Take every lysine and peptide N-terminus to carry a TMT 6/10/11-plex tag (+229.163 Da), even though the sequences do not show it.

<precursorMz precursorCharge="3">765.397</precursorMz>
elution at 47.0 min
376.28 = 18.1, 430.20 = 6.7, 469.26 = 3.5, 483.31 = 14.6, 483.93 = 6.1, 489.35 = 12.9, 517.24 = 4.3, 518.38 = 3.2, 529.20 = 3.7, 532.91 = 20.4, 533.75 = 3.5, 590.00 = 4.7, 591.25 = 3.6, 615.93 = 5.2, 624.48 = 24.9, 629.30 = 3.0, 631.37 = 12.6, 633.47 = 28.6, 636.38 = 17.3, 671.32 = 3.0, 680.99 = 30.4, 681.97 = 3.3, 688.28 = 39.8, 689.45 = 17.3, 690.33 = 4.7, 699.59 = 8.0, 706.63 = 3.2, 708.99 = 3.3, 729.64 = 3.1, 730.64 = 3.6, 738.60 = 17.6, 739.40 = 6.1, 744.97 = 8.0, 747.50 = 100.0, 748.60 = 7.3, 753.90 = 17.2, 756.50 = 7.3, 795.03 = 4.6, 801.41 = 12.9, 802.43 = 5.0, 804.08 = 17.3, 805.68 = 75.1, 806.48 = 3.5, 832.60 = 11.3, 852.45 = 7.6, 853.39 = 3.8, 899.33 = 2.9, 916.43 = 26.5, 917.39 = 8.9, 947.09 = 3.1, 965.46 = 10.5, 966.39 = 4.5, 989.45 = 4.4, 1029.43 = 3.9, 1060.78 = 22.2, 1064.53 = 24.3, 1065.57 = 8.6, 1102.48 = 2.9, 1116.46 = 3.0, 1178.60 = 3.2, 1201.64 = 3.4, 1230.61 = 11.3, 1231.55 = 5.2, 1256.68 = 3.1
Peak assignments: 483.31 is b6(2+), 517.24 is y4, 532.91 is b7(2+), 591.25 is b3, 615.93 is y11(2+), 624.48 is b9-H2O(2+), 631.37 is y5, 633.47 is b9(2+), 671.32 is y6-NH3, 680.99 is b10-H2O(2+), 688.28 is y6, 689.45 is y6+i, 738.60 is b11-H2O(2+), 747.50 is b11(2+), 801.41 is y7, 802.43 is y7+i, 804.08 is b12(2+), 832.60 is b13(2+), 916.43 is y8, 917.39 is y8+i, 947.09 is b15(2+), 965.46 is b6, 966.39 is b6+i, 1029.43 is y9, 1060.78 is b17(2+), 1064.53 is b7, 1065.57 is b7+i, 1116.46 is y10, 1178.60 is b8, 1230.61 is y11, 1231.55 is y11+i
Candidate sequences:
1. DFVM[+15.9949]NLVNSLDIGNDNIR - 99%
Modifications: oxidation on M4; Calculated monoisotopic mass: 2293.1575 Da; Matched intensity: 65%; Cleavages seen: 12 of 17; From protein: Collagen alpha-3(VI) chain (COL6A3, P12111)

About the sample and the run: The sample is from Homo sapiens. Proteolytic enzyme: trypsin. The instrument was Orbitrap Fusion Lumos, and the fragmentation method was CID. Fragment masses are of low resolution, good to about 0.5 m/z.